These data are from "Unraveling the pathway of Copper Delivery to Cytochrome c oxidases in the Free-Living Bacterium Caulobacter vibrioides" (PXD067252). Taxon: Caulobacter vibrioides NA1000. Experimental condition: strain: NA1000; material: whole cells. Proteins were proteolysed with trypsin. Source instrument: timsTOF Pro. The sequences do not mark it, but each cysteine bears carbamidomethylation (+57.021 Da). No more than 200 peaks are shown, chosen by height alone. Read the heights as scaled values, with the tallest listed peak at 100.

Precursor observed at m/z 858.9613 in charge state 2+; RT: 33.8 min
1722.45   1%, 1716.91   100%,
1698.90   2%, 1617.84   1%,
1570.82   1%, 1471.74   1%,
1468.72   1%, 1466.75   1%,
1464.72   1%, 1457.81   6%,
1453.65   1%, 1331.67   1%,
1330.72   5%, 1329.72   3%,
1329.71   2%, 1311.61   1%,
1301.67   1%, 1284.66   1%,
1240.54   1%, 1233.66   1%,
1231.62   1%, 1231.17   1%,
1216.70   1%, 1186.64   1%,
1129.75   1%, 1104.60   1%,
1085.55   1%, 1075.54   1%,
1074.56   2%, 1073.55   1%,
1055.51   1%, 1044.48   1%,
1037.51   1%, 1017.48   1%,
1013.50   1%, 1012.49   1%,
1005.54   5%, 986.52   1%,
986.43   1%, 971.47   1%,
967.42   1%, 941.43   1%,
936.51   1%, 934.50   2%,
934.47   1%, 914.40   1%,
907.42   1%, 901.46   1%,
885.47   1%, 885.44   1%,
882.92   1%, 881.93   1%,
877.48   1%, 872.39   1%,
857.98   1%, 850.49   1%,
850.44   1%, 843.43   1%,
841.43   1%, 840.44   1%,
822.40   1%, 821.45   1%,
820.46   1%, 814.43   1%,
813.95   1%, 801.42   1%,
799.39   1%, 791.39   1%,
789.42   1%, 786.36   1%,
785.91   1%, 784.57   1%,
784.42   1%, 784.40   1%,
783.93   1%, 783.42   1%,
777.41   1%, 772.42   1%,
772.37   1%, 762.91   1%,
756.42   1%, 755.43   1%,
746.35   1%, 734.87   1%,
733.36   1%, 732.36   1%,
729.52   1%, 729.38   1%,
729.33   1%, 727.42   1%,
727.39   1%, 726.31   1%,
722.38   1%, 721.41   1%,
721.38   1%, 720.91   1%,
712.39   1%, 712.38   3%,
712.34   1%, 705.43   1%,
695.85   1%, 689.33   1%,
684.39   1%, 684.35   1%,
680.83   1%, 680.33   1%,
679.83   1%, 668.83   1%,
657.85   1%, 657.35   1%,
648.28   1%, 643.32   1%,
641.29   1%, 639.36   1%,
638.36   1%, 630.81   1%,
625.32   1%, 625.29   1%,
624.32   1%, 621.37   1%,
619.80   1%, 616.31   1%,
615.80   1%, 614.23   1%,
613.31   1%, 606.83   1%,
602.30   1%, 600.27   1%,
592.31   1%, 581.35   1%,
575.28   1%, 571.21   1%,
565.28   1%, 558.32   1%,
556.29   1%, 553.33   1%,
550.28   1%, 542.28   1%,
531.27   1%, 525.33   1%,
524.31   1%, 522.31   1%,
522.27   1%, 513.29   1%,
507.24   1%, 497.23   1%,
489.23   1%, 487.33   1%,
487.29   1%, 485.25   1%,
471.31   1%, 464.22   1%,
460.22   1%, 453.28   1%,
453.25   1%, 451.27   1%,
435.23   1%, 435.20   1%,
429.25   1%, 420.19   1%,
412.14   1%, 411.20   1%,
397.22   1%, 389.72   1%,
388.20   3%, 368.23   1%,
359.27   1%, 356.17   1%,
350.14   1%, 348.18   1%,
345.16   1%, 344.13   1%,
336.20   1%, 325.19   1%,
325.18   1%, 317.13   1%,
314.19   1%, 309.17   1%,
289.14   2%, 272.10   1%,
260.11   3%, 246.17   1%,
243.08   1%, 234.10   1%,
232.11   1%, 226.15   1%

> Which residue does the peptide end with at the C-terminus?
K, that is, lysine.

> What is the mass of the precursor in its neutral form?
M = (m/z − 1.00728) × 2 = 1715.908 Da.

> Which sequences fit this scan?
VCKPQVAGGDFAQLVK - very high, 99%

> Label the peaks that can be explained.
232.11 a2+
260.11 b2+
325.19 int(PQV)
359.27 y3+
388.20 b3+
453.25 int(PQVAG)
485.25 b4+
487.33 y4+
613.31 b5+
615.80 b12++
616.31 b12++ isotope
679.83 b13++
680.33 b13++ isotope
684.39 a6+
705.43 y6+
712.38 b6+
720.91 y14-NH3++
721.41 y14-NH3++ isotope
783.42 b7+
784.42 b7+ isotope
785.91 b15++
820.46 y7+
840.44 b8+
850.44 p-NH3++
877.48 y8+
934.50 y9+
1005.54 y10+
1012.49 b10+
1104.60 y11+
1329.72 y13+
1330.72 y13+ isotope
1457.81 y14+
1471.74 b14+
1570.82 b15+
1617.84 y15+
1716.91 p+

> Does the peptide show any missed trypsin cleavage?
Zero.

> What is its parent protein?
Uncharacterized protein (CCNA_03557, A0A0H3CBW5), residues 101 to 116.

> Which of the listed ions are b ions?
b2, b3, b4, b5, b6, b7, b8, b10, b12, b13, b14 and b15.